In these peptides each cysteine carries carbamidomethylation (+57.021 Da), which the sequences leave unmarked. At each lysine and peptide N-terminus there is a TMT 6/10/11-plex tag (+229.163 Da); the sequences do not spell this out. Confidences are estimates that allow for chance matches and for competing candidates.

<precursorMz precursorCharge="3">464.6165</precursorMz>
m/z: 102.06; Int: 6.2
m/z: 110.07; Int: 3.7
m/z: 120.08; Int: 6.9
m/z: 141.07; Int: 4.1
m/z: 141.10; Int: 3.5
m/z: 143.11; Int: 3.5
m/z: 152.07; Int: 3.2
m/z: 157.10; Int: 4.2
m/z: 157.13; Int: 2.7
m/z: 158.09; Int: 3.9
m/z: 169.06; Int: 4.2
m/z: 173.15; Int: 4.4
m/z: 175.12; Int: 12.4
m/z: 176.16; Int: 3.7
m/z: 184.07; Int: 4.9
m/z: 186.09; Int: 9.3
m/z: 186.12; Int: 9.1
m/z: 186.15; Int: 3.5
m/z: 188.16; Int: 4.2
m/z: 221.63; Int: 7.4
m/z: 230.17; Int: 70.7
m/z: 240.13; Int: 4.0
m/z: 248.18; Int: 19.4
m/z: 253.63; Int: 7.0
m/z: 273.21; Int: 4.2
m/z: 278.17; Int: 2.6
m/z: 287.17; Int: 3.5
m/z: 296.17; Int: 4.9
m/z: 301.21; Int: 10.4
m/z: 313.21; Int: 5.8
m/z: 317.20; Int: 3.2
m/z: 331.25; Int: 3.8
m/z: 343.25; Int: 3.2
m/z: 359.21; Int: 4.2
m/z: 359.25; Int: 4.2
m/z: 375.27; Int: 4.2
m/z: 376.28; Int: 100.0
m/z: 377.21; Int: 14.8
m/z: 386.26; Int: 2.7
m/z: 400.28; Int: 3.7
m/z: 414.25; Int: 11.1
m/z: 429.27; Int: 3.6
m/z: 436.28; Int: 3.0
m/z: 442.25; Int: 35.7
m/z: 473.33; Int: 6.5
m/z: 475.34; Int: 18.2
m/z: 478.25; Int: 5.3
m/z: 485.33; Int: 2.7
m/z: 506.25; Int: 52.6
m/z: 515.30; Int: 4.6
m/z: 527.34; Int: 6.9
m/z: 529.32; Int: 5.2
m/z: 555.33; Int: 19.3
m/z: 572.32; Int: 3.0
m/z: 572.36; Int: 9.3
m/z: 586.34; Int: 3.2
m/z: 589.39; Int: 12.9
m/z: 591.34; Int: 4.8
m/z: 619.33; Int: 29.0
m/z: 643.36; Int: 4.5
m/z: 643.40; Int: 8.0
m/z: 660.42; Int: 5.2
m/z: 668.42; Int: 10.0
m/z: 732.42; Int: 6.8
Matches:
- M[Oxidation]ELLANVK (very strong, 99%)
Modified residues: oxidation on M1
Precursor mass error: +1.2 ppm
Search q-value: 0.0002
Protein's organism: Emiliania huxleyi
Order taken from the database: none
Annotation: 102.06 -> immonium E | 158.09 -> internal AN-CO | 186.09 -> internal AN | 230.17 -> intact tag | 359.25 -> y1-NH3 | 376.28 -> y1 | 377.21 -> b1 | 442.25 -> b2-CH4SO | 475.34 -> y2 | 478.25 -> a2 | 506.25 -> b2 | 555.33 -> b3-CH4SO | 572.36 -> y3-NH3 | 589.39 -> y3 | 591.34 -> a3 | 619.33 -> b3 | 643.40 -> y4-NH3 | 660.42 -> y4 | 668.42 -> b4-CH4SO | 732.42 -> b4

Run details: Sample species: Emiliania huxleyi. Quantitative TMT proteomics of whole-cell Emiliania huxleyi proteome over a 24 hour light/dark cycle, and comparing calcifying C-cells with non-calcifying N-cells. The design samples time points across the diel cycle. The protease used was trypsin. Spectra from Q Exactive HF, fragmentation method HCD.